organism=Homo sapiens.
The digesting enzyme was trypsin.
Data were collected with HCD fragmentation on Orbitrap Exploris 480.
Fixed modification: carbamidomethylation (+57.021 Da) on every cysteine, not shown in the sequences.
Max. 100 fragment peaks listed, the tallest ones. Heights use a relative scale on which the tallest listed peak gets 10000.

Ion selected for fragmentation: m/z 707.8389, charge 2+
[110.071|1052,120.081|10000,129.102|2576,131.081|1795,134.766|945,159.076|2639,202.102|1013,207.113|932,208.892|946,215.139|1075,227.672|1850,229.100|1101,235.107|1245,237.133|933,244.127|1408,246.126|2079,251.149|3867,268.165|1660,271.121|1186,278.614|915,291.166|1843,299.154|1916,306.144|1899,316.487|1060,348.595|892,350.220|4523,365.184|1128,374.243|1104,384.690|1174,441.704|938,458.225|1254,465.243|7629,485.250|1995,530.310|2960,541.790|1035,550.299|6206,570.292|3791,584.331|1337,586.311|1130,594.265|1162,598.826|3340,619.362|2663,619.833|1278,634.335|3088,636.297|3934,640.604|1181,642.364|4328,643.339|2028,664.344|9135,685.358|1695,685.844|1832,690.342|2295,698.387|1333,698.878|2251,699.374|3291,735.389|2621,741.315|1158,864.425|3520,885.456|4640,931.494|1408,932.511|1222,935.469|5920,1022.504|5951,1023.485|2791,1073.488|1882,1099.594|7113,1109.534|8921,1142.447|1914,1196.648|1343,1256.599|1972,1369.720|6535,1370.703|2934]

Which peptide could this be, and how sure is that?
SAFSSAETTELSGK, probability 0.99

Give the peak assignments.
291.166 (y3), 634.335 (y6), 735.389 (y7), 864.425 (y8), 935.469 (y9), 1022.504 (y10), 1109.534 (y11), 1256.599 (y12), 159.076 (b2), 306.144 (b3), 129.102 (y1-H2O), 131.081 (a2), 120.081 (imm F)

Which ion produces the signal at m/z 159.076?
What appears at m/z 159.076 is b2, namely the first 2 residues (SA), charge 1+.

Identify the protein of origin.
Dehydrogenase/reductase SDR family member 1 (DHRS1, Q96LJ7), residues 221 to 234.

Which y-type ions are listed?
y3, y6, y7, y8, y9, y10, y11 and y12.

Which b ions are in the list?
b2 and b3.